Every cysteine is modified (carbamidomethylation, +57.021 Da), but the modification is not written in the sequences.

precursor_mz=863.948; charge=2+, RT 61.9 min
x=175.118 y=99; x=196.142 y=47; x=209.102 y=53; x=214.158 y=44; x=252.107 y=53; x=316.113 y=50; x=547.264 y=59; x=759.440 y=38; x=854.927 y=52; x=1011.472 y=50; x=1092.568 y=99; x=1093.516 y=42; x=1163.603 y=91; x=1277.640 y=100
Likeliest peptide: QIAHNAGFEGSIVIDR (0.90)
Calculated mass: 1725.8798 Da
Share of listed intensity explained: 72%
Source protein: Chaperonin GroEL (groEL, Q04IQ3)
Protein positions: 450-465
Taxon: Streptococcus pneumoniae
Observed mass: 1725.881 Da
Order not shown by the fragments: Q1-H4, G7-E9, G10-D15
Peaks accounted for: {"y1": 175.118, "internal AH": 209.102, "a2": 214.158, "internal HN": 252.107, "b5-17": 547.264, "y7": 759.440, "y10": 1092.568, "y11": 1163.603, "y12": 1277.640}

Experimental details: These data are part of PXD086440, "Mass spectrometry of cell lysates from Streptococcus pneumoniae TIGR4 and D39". The study's record names Streptococcus pneumoniae TIGR4 and Streptococcus pneumoniae D39. Conditions of this sample: strain: TIGR4; genotype: wild type; material: cell lysate; extract: size-exclusion fractions 4-5, >10 kDa, SDS-PAGE band. Enzymatic digestion was performed using trypsin. Acquired on Q Exactive HF.